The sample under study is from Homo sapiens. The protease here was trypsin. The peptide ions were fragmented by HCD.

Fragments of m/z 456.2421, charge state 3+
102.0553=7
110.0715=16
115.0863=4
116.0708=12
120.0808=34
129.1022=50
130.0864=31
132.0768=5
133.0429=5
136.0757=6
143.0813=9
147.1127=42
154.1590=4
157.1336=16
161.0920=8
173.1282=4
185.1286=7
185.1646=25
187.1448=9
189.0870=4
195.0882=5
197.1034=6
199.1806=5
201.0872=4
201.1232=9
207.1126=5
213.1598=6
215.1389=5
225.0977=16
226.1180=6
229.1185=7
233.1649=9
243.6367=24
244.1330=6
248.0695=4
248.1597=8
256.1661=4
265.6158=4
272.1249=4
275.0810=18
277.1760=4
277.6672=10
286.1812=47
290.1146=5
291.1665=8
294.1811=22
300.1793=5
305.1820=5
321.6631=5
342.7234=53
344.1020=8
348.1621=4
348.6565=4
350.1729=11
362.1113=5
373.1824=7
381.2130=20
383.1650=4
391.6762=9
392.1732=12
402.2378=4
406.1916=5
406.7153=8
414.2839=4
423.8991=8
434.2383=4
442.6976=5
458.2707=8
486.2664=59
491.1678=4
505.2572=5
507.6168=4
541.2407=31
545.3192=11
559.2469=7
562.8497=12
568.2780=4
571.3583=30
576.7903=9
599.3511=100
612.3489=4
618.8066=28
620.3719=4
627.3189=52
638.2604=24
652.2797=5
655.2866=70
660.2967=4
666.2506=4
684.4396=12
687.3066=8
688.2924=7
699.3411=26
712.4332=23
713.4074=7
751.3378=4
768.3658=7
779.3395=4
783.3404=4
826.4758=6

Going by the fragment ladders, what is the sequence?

The neutral mass is 1365.704 Da for the 3+ precursor at m/z 456.2421.

Beginning at water plus a proton (19.018), read the y ions from the C-terminus:
y1 147.1127: +128.0949 = K
y2 294.1811: +147.0684 = F
y3 381.2130: +87.0319 = S
y4 541.2407: +160.0277 = C(+57.02)
y5 655.2866: +114.0459 = N
y6 768.3658: +113.0792 = L/I
Final y -> MH+: 598.35 = an unassigned stretch

The b ions, taken from the N-terminus, build up from a proton (1.007):
b2 215.1389: +214.1316 = perhaps L/I + T (order unknown)
b4 486.2664: +271.1275 = perhaps D + R (order unknown)
b5 599.3511: +113.0847 = L/I
b6 712.4332: +113.0821 = L/I
b7 826.4758: +114.0426 = N

That gives <gap 214.1316><gap 271.1275>LLNC(cam)SFK; these steps do not settle the rest. Leu and Ile weigh the same, so both are written L.

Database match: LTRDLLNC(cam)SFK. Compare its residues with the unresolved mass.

- LT: calculated 214.132, observed 214.1316
- RD: calculated 271.128, observed 271.1275
The whole peptide comes to 1365.707 Da, against 1365.704 measured.

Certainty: 0.99
Assignments: 120.0808: immonium F; 129.1022: y1-H2O+; 130.0864: y1-NH3+; 133.0429: immonium C(cam); 147.1127: y1+; 187.1448: a2+; 201.1232: internal DL-CO; 215.1389: b2+; 229.1185: internal DL; 243.6367: b4++; 248.0695: internal C(cam)S; 275.0810: internal NC(cam); 294.1811: y2+; 300.1793: b5++; 344.1020: internal NC(cam)S-H2O; 362.1113: internal NC(cam)S; 373.1824: internal TRD; 381.2130: y3+; 458.2707: a4+; 486.2664: b4+; 541.2407: y4+; 568.2780: y9-NH3++; 571.3583: a5+; 576.7903: y9++; 599.3511: b5+; 618.8066: y10-NH3++; 627.3189: y10++; 638.2604: y5-NH3+; 655.2866: y5+; 684.4396: a6+; 712.4332: b6+; 751.3378: y6-NH3+; 768.3658: y6+; 826.4758: b7+